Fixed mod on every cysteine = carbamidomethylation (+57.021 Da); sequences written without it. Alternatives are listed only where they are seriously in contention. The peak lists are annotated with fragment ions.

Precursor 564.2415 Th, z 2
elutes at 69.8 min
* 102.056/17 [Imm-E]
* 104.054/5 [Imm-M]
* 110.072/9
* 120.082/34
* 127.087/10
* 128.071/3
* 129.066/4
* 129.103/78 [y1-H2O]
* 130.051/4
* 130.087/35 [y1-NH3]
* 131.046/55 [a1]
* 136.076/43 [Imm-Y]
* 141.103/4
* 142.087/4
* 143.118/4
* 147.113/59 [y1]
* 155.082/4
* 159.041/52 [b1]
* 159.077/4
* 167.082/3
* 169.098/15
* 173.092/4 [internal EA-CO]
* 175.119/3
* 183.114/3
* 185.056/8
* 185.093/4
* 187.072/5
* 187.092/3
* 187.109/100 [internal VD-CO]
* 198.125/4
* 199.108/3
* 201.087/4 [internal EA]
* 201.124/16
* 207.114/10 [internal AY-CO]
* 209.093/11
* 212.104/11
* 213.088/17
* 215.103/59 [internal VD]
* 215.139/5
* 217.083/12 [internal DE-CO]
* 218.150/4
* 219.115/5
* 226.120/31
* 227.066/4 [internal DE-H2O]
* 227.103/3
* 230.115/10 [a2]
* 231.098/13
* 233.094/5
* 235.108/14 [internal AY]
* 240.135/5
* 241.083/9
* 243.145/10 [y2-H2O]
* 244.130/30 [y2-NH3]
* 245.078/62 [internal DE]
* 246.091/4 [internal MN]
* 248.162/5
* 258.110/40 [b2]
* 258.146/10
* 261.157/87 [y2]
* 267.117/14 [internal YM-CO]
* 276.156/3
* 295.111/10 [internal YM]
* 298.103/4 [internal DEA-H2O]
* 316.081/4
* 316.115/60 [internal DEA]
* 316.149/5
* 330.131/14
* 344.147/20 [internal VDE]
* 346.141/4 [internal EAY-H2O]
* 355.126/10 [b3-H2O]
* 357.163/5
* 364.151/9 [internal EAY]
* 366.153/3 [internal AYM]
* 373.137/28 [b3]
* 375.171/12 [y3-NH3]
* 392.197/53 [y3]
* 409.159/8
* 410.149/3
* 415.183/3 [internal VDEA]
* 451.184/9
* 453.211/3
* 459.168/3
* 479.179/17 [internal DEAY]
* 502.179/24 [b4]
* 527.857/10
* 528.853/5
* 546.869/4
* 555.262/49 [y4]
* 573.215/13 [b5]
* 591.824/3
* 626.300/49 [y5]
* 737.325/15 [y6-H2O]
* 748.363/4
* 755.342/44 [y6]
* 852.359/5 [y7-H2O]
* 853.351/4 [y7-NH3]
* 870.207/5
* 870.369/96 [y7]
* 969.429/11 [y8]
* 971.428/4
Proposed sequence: (+43.01)-DVDEAYMNK
Match confidence: secure
Mods: carbamylation on the N-terminus
Chemical formula: C46H70N12O19S
Error: +7.4 ppm
Bonds covered: 8 of 8
Protein: Keratin, type II cytoskeletal 8 (KRT8, P05787)
Location: 199-207
Taxon: Homo sapiens
Precursor neutral mass: 1126.468 Da

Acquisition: Organism(s): Homo sapiens. Digestion: trypsin. Fragmented by HCD.